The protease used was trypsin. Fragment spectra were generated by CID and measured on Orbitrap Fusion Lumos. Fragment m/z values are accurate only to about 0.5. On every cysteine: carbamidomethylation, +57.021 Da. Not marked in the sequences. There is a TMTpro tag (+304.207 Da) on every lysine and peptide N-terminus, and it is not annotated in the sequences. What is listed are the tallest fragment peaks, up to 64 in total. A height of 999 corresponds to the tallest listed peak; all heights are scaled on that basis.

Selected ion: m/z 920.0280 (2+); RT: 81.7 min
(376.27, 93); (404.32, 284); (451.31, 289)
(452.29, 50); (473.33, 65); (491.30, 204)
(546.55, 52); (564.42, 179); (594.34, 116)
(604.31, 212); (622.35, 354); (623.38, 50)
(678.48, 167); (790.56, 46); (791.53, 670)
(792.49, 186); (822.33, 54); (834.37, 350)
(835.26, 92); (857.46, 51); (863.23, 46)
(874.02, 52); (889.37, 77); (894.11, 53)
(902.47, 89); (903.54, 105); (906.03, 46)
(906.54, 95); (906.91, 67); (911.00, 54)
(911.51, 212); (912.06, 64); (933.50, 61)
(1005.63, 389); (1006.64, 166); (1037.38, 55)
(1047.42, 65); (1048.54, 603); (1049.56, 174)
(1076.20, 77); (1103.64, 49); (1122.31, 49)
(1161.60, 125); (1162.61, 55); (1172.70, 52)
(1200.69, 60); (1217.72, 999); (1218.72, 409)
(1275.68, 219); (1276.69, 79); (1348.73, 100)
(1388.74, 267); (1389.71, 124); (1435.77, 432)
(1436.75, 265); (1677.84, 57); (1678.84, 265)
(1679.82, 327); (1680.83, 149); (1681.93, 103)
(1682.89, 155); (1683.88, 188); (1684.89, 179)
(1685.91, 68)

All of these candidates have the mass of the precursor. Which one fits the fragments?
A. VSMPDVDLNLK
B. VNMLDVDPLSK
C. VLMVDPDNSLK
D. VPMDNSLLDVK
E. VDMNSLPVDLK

Chosen: A (VSMPDVDLNLK).

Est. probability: 99%
Fragment ions:
m/z 451.31: y1
m/z 564.42: y2
m/z 678.48: y3
m/z 791.53: y4
m/z 906.54: y5
m/z 1005.63: y6
m/z 1217.72: y8
m/z 1348.73: y9
m/z 1435.77: y10
m/z 404.32: b1
m/z 491.30: b2
m/z 622.35: b3
m/z 834.37: b5
m/z 933.50: b6
m/z 1048.54: b7
m/z 1161.60: b8
m/z 1275.68: b9
m/z 1388.74: b10
m/z 1103.64: y7-NH3
m/z 1200.69: y8-NH3
m/z 473.33: b2-H2O
m/z 604.31: b3-H2O
m/z 376.27: a1
m/z 594.34: a3
m/z 911.00: precursor-H2O++
m/z 452.29: y1 iso1
m/z 623.38: b3 iso1
m/z 792.49: y4 iso1
m/z 835.26: b5 iso1
m/z 1006.64: y6 iso1
m/z 1049.56: b7 iso1
m/z 1162.61: b8 iso1
m/z 1218.72: y8 iso1
m/z 1276.69: b9 iso1
m/z 1389.71: b10 iso1
m/z 1436.75: y10 iso1